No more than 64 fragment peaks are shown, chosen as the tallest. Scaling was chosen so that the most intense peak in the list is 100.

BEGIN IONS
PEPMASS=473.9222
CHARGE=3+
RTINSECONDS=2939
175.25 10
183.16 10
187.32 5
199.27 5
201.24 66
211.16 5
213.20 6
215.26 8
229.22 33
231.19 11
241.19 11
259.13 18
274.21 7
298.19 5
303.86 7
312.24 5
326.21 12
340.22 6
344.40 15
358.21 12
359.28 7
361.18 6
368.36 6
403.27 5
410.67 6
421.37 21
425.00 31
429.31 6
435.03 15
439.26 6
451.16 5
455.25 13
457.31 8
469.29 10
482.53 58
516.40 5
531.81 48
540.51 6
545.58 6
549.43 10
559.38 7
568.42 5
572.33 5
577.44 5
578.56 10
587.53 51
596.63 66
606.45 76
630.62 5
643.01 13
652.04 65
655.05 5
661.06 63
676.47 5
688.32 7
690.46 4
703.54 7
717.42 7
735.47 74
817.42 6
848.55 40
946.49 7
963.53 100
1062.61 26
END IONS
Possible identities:
1. VEEVDLEGKFVR, probability 0.99
Cleavages seen: 11 of 11
Protein: Lamin isoform X1 (LMNA, A0ABM5F3T8)
Location: 518-529
Organism: Pogona vitticeps
Neutral mass: 1418.745 Da
Specificity: one end was not made by the enzyme
Interpreted peaks: y8+ at 963.53 | y5+ at 606.45 | y6+ at 735.47 | a2+ at 201.24 | y10++ at 596.63 | y11-H2O++ at 652.04 | y11++ at 661.06 | y8++ at 482.53 | y10-H2O++ at 587.53 | y9++ at 531.81 | y7+ at 848.55 | b2+ at 229.22 | y7++ at 425.00 | y9+ at 1062.61 | y3+ at 421.37 | b3+ at 358.21 | y1+ at 175.25 | y4+ at 549.43 | b4+ at 457.31 | y2+ at 274.21 | y6-H2O+ at 717.42 | y5++ at 303.86 | a4+ at 429.31 | y6++ at 368.36 | b4-H2O+ at 439.26 | b3-H2O+ at 340.22 | b5+ at 572.33 | y3-H2O+ at 403.27

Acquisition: The origin of the sample is Pogona vitticeps. Proteins were proteolysed with trypsin. The mass spectrometer used for acquisition was Orbitrap Fusion Lumos. Fragments were measured at unit resolution, so match them within 0.5 m/z.